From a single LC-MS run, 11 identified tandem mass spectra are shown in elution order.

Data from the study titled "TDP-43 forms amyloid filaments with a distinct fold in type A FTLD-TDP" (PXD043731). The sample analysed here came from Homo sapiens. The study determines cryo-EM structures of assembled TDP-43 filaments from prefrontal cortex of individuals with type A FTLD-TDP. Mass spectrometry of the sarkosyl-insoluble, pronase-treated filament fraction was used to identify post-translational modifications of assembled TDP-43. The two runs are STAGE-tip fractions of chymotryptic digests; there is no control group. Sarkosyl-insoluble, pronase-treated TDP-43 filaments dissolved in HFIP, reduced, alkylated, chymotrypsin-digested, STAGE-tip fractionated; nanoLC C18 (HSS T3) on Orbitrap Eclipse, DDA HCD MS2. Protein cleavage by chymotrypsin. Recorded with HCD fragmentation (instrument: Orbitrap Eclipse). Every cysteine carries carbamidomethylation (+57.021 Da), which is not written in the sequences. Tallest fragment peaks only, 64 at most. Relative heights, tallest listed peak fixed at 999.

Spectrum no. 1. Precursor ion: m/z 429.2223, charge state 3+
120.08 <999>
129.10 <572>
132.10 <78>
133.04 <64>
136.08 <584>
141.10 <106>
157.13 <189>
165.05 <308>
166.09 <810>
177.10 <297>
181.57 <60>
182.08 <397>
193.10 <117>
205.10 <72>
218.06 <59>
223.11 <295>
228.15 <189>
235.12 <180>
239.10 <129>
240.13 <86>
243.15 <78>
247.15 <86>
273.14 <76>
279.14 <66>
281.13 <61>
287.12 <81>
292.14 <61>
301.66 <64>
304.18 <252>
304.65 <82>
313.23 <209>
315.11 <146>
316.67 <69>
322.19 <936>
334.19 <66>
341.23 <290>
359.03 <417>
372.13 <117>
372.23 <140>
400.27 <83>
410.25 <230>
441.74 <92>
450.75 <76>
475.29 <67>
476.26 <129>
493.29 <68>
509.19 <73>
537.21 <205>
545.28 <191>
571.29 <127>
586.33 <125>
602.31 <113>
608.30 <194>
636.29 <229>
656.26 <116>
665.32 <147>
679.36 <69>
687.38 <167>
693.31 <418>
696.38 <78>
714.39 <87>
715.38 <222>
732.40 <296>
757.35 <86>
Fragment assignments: {"imm F": 120.08, "imm Y": 136.08, "y1": 182.08, "b2": 228.15, "y2": 239.10, "a3": 313.23, "b3": 341.23, "b4-H2O": 410.25, "b9-H2O^2": 441.74, "b9^2": 450.75, "y5": 571.29, "b6": 586.33, "a7": 687.38, "b7": 715.38, "y7": 757.35}
ID: RALSTGEKGFGY (firm)
Backbone bonds with an ion: 8 of 11
Source protein: Peptidyl-prolyl cis-trans isomerase A (PPIA, P62937)
Residues: 37-48

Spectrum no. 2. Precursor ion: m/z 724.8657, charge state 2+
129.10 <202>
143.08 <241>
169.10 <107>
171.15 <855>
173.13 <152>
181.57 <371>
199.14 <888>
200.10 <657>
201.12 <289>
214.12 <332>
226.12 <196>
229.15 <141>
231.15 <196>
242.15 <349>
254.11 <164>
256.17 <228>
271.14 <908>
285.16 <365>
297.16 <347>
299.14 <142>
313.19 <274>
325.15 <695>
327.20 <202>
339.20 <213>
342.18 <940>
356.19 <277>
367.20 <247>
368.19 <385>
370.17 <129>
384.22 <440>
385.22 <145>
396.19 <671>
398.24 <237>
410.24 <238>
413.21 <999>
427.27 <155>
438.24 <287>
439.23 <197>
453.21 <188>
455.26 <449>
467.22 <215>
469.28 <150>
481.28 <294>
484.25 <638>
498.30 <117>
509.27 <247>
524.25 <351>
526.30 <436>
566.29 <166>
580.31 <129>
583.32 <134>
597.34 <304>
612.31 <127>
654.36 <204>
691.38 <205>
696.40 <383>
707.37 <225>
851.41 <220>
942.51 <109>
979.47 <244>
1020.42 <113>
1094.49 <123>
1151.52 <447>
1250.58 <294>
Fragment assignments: {"a2": 171.15, "b2": 199.14, "y8-NH3^2": 453.21, "b6-H2O": 509.27, "b7-H2O": 580.31, "y6": 691.38, "y7": 851.41, "y9": 979.47, "y10": 1094.49, "y11": 1151.52, "y12": 1250.58}
ID: VVVGDGACGKTCLL (good)
Backbone bonds with an ion: 6 of 13
Source protein: Rho-related GTP-binding protein RhoB (RHOB, P62745)
Residues: 9-22

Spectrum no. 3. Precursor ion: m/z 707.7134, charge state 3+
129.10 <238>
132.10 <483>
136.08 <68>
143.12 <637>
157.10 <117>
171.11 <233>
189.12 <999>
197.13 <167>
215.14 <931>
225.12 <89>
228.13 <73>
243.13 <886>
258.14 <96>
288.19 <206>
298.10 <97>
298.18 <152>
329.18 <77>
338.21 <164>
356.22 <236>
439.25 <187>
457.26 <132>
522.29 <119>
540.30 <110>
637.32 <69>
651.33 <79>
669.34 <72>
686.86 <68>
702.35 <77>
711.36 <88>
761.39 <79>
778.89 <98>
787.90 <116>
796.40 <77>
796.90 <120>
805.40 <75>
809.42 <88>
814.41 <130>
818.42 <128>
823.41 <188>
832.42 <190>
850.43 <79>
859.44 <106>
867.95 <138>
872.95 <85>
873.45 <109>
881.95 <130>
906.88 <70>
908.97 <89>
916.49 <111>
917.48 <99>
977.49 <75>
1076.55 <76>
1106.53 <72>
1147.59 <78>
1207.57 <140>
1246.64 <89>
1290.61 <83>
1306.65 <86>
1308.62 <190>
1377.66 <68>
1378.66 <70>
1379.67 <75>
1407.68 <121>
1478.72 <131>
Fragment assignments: {"internal VG-CO": 129.10, "y1": 132.10, "internal VG": 157.10, "y2-H2O": 171.11, "y2": 189.12, "a2": 215.14, "b2-H2O": 225.12, "internal AVG": 228.13, "b2": 243.13, "internal EK": 258.14, "y3": 288.19, "internal ASAV": 329.18, "b3-H2O": 338.21, "b3": 356.22, "b4-H2O": 439.25, "b4": 457.26, "b5-H2O": 540.30, "b6-H2O": 669.34, "b15-H2O^2": 787.90, "b15^2": 796.90, "b16-H2O^2": 823.41, "b16^2": 832.42, "b17-H2O^2": 872.95, "b17-NH3^2": 873.45, "b17^2": 881.95, "b18-NH3^2": 908.97, "b8": 916.49, "b18^2": 917.48, "b11": 1246.64}
ID: EIITTEKTSKDTSASAVAVGL (firm)
Backbone bonds with an ion: 11 of 20
Source protein: Trifunctional enzyme subunit alpha, mitochondrial (HADHA, P40939)
Residues: 510-530

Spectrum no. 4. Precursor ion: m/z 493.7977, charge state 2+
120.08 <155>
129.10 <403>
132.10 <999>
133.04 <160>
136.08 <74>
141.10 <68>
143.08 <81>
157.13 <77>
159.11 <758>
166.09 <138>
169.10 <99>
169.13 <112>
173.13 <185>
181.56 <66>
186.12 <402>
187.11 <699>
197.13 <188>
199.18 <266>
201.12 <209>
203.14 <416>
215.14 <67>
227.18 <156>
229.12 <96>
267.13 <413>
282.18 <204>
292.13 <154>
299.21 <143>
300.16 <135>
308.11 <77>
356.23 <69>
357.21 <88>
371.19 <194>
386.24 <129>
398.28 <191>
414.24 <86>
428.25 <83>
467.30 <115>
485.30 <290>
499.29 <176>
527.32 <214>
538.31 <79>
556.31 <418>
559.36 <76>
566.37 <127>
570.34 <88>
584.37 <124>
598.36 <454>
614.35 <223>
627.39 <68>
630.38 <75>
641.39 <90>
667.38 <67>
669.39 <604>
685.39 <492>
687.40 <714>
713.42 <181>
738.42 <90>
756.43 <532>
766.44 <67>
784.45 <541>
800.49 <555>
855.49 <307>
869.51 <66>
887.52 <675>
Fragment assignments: {"y1": 132.10, "internal AA": 143.08, "a2": 159.11, "b2-H2O": 169.10, "internal SL-CO": 173.13, "internal GK": 186.12, "b2": 187.11, "internal SL": 201.12, "y2": 203.14, "internal VE": 229.12, "b3-H2O": 282.18, "internal LGK": 299.21, "internal VEA": 300.16, "b4": 357.21, "internal VEAA": 371.19, "internal SLGK": 386.24, "internal LGKV": 398.28, "internal GKVE": 414.24, "b9^2": 428.25, "b5-H2O": 467.30, "b5": 485.30, "b6-H2O": 566.37, "b6": 584.37, "y6": 630.38, "y7-H2O": 669.39, "y7": 687.40, "b7": 713.42, "b8-H2O": 766.44, "b8": 784.45, "y8": 800.49, "b9": 855.49, "y9-H2O": 869.51, "y9": 887.52}
ID: VSLGKVEAAL (firm)
Backbone bonds with an ion: 9 of 9

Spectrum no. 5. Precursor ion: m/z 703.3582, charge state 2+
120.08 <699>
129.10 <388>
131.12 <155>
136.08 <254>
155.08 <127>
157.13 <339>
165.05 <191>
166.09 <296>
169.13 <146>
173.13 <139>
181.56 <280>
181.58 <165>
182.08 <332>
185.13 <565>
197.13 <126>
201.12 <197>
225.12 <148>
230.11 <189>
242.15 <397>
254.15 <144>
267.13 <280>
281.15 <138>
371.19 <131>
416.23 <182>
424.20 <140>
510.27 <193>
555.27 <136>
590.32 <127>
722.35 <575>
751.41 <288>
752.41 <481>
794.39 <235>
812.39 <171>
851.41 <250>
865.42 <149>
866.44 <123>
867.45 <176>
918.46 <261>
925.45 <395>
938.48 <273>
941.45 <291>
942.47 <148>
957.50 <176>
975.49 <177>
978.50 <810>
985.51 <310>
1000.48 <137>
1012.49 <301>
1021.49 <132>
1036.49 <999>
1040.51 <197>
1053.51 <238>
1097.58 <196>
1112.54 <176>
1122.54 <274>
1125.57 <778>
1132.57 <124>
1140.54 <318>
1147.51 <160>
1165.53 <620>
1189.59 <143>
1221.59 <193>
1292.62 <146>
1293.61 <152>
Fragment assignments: {"imm F": 120.08, "imm Y": 136.08, "a2": 157.13, "y1": 182.08, "b2": 185.13, "y2": 281.15, "internal AEGI": 371.19, "y7": 851.41, "b10": 978.50, "a11": 1097.58, "b11": 1125.57, "y11": 1221.59, "y12": 1292.62}
ID: IAAEGIHTGQFVY (firm)
Backbone bonds with an ion: 6 of 12
Source protein: Large ribosomal subunit protein uL2 (RPL8, P62917)
Residues: 77-89

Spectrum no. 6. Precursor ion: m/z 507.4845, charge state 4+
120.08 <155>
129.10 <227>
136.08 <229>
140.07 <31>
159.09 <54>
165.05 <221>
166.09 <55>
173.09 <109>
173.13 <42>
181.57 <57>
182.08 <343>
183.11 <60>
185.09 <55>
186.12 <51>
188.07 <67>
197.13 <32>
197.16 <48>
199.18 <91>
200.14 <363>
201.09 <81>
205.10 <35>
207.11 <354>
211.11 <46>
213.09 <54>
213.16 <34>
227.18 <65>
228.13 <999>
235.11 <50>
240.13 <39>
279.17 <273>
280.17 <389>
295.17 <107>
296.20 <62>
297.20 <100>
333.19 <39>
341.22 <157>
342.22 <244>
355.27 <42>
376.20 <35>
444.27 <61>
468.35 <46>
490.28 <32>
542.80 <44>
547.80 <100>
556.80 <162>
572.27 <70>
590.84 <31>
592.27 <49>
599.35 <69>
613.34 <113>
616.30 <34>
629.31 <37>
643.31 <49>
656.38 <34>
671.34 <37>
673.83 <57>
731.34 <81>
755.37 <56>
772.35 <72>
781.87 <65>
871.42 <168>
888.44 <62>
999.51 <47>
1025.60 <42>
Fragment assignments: {"imm F": 120.08, "imm W": 159.09, "y1": 205.10, "a2": 207.11, "b2": 235.11, "y2": 333.19, "y4-NH3": 592.27, "y10^2": 673.83, "y11^2": 731.34, "y12^2": 781.87}
ID: SFETTDDSLREHFEKW (good)
Backbone bonds with an ion: 6 of 15
Source protein: Heterogeneous nuclear ribonucleoprotein A3 (HNRNPA3, P51991)
Residues: 43-58

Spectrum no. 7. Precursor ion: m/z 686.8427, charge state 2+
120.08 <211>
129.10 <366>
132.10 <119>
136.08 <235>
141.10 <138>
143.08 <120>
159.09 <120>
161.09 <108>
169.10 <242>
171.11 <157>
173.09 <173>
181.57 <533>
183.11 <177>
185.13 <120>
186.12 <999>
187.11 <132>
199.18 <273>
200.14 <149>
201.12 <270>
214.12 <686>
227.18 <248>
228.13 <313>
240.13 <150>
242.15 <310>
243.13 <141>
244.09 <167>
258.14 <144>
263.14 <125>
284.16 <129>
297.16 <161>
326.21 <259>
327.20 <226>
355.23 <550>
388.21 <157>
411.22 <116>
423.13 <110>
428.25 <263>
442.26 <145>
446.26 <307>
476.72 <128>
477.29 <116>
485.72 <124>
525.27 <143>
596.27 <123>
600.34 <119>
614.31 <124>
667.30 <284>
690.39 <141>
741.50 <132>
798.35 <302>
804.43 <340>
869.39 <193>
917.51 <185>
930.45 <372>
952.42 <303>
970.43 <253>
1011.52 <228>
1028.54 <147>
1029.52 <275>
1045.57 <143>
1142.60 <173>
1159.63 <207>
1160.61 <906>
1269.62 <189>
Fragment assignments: {"y1": 132.10, "y2-H2O": 185.13, "b9-H2O^2": 476.72, "b9^2": 485.72, "b5": 596.27, "b6": 667.30, "b7": 798.35, "b8": 869.39, "b9-H2O": 952.42, "b9": 970.43}
ID: SHEEIAMATVTAL (good)
Backbone bonds with an ion: 6 of 12
Source protein: Fructose-bisphosphate aldolase A (ALDOA, P04075)
Residues: 245-257

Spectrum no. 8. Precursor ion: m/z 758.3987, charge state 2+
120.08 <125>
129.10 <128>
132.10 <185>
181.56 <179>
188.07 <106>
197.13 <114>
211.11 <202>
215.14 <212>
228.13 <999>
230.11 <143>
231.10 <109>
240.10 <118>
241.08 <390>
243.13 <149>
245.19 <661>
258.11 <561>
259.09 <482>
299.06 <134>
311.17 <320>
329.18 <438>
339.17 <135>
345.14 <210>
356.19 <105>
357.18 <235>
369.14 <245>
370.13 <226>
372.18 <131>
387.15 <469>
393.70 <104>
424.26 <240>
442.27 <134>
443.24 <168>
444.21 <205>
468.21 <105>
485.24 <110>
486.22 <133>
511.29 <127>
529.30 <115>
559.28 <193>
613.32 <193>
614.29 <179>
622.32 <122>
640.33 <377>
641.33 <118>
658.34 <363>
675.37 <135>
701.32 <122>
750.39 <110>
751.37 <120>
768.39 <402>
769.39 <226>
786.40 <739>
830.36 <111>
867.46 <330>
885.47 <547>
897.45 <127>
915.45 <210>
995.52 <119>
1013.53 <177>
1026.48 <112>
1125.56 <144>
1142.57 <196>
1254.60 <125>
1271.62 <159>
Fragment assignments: {"y1": 132.10, "internal TL-H2O": 197.13, "b2-NH3": 211.11, "internal TL": 215.14, "b2": 228.13, "internal QT": 230.11, "internal EE-CO": 231.10, "internal EQ-H2O": 240.10, "internal EE-H2O": 241.08, "internal EL": 243.13, "y2": 245.19, "internal EQ": 258.11, "internal EE": 259.09, "b3-H2O": 311.17, "b3": 329.18, "internal EQV-H2O": 339.17, "internal SEQ": 345.14, "internal QVQ": 356.19, "internal EQV": 357.18, "internal QEE-H2O": 369.14, "internal EEL": 372.18, "internal QEE": 387.15, "b4-H2O": 424.26, "b4": 442.27, "internal SEQV": 444.21, "internal VQEE": 486.22, "b5-H2O": 511.29, "b5": 529.30, "y5-H2O": 613.32, "b6-H2O": 640.33, "b6": 658.34, "b7-H2O": 768.39, "b7-NH3": 769.39, "b7": 786.40, "b8-H2O": 867.46, "b8": 885.47, "b9-H2O": 995.52, "b9": 1013.53, "b10-NH3": 1125.56, "b10": 1142.57, "b11-NH3": 1254.60, "b11": 1271.62}
ID: VQTLSEQVQEELL (firm)
Backbone bonds with an ion: 11 of 12
Source protein: Apolipoprotein E (APOE, P02649)
Residues: 58-70

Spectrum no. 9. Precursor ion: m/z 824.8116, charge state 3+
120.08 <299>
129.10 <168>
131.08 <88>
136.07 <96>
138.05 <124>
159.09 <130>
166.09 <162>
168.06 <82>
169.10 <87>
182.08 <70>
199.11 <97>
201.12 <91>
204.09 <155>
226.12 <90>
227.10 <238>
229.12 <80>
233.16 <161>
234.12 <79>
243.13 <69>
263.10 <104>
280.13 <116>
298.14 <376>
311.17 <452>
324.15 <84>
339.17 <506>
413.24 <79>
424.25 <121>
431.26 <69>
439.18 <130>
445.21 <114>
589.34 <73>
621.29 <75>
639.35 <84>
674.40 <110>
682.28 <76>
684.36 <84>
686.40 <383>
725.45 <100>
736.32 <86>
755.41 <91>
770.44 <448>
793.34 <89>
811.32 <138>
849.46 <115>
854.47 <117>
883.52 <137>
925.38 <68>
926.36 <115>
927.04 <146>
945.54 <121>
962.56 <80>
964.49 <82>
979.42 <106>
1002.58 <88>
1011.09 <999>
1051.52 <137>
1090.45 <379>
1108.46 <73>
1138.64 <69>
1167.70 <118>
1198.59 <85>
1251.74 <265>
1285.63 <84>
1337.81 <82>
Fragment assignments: {"a3": 311.17, "b3": 339.17, "y4": 431.26, "internal PELNGK": 639.35, "y7": 770.44, "y8": 883.52, "y19^2": 927.04, "y20^2": 962.56, "y21-NH3^2": 1002.58, "y21^2": 1011.09, "y11": 1167.70, "y13": 1337.81}
ID: [Gln->pyro-Glu]-QNIIPASTGAAKAVGKVIPELNGKL (good)
Backbone bonds with an ion: 9 of 24
Source protein: Glyceraldehyde-3-phosphate dehydrogenase (GAPDH, P04406)
Residues: 204-228

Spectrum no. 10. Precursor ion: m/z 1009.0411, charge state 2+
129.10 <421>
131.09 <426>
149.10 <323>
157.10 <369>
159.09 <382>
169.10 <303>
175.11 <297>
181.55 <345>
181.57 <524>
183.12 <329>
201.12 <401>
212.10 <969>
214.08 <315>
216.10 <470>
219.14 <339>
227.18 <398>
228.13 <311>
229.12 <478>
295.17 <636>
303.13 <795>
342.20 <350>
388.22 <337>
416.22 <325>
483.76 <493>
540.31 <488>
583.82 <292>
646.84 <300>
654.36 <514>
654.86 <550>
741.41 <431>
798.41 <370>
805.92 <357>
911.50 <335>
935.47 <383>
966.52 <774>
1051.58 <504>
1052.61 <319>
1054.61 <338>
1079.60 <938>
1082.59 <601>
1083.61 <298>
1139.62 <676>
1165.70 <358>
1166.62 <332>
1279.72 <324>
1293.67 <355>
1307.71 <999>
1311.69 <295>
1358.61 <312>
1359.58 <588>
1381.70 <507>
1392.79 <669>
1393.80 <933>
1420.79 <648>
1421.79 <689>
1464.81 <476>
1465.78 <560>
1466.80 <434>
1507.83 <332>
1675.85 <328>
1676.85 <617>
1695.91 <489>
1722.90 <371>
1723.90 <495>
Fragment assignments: {"a2": 201.12, "internal SGA": 216.10, "b2": 229.12, "y2": 295.17, "internal SSGA": 303.13, "b3": 342.20, "b12^2": 654.36, "b12^2 isotope": 654.86, "internal PNPRYL": 741.41, "y10": 935.47, "a9": 1054.61, "b9": 1082.59, "b10": 1139.62, "a12": 1279.72, "b12": 1307.71, "a13": 1392.79, "a13 isotope": 1393.80, "b13": 1420.79, "b13 isotope": 1421.79, "b14": 1507.83, "b17": 1722.90, "b17 isotope": 1723.90}
ID: LDIPNPRYLGPAISSGAIY (firm)
Backbone bonds with an ion: 8 of 18
Source protein: Citron Rho-interacting kinase (CIT, O14578)
Residues: 1866-1884

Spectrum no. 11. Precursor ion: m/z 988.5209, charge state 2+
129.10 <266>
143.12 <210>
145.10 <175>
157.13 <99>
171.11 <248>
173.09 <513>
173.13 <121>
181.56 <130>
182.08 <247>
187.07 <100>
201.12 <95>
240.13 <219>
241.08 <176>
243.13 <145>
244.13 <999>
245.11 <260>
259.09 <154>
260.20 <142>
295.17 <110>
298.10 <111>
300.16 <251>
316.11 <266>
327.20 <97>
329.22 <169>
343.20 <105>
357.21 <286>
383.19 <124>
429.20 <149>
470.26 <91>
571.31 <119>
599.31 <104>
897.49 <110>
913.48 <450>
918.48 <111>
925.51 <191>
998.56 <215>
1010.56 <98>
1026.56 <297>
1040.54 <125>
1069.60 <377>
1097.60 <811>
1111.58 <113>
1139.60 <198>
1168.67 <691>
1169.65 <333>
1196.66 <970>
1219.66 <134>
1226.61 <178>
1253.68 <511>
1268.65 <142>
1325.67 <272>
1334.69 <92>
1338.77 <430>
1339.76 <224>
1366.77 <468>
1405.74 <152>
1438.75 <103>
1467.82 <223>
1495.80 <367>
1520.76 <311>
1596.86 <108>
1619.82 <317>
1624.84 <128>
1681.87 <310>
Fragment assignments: {"internal AV-CO": 143.12, "a2": 145.10, "internal AV": 171.11, "b2": 173.09, "y1": 182.08, "internal DA": 187.07, "internal EE-H2O": 241.08, "internal LE": 243.13, "b3": 244.13, "internal EE": 259.09, "y2": 295.17, "internal EEG-H2O": 298.10, "internal GLE": 300.16, "internal EEG": 316.11, "a4": 329.22, "b4": 357.21, "internal GLEE": 429.20, "b6": 571.31, "b9": 913.48, "a10": 998.56, "b10": 1026.56, "a11": 1069.60, "b11": 1097.60, "a12": 1168.67, "b12": 1196.66, "y11": 1219.66, "b13": 1253.68, "y12": 1334.69, "a14": 1338.77, "b14": 1366.77, "y13": 1405.74, "a15": 1467.82, "b15": 1495.80, "y14": 1520.76, "a16": 1596.86, "y15": 1619.82, "b16": 1624.84, "b17": 1681.87}
ID: TAAIVDADRIAVGLEEGLY (firm)
Backbone bonds with an ion: 17 of 18
Source protein: Serine/threonine-protein kinase MRCK beta (CDC42BPB, Q9Y5S2)
Residues: 1245-1263